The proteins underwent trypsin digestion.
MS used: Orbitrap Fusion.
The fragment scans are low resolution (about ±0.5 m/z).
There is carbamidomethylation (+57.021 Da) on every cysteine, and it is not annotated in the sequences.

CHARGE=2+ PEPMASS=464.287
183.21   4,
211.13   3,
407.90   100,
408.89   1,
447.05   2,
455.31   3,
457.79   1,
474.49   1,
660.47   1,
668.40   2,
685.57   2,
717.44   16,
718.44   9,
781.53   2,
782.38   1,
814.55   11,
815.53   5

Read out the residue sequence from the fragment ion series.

The precursor's neutral mass is 926.559 Da, given m/z 464.287 and charge 2+.

y ions read from the C-terminal end; the starting point is water plus a proton (19.018):
y(n) 660.47: +641.45 = a gap (residues unknown)
y(n) 717.44: +56.97 = G
y(n) 814.55: +97.11 = P
End of the y ladder to MH+: 113.02 = L/I

b ions in order from the N-terminus, measured from a proton (1.007):
b2 211.13: +210.12 = possibly L/I + P
b(n) 668.40: +457.27 = a gap (residues unknown)
b(n) 781.53: +113.13 = L/I
From the last b ion to the whole peptide (MH+ - H2O): 128.03 = K/Q

b 668.40 plus y 660.47 differs from the neutral mass plus two protons by 400.30 = a gap (residues unknown)

Combined: LPG[400.30 Da]L(K/Q). These steps give only the mass of each gap. Leu and Ile weigh the same, so both are written L.

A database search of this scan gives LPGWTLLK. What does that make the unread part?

- WTL: calculated 400.211, observed 400.30
Total: 926.559 Da calculated, 926.559 Da from the precursor.

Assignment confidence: almost certain
Peak assignments: 660.47 -> y5, 717.44 -> y6, 814.55 -> y7, 407.90 -> y7++, 211.13 -> b2, 668.40 -> b6, 781.53 -> b7, 183.21 -> a2, 455.31 -> precursor-H2O++, 718.44 -> y6 isotope, 782.38 -> b7 isotope, 815.53 -> y7 isotope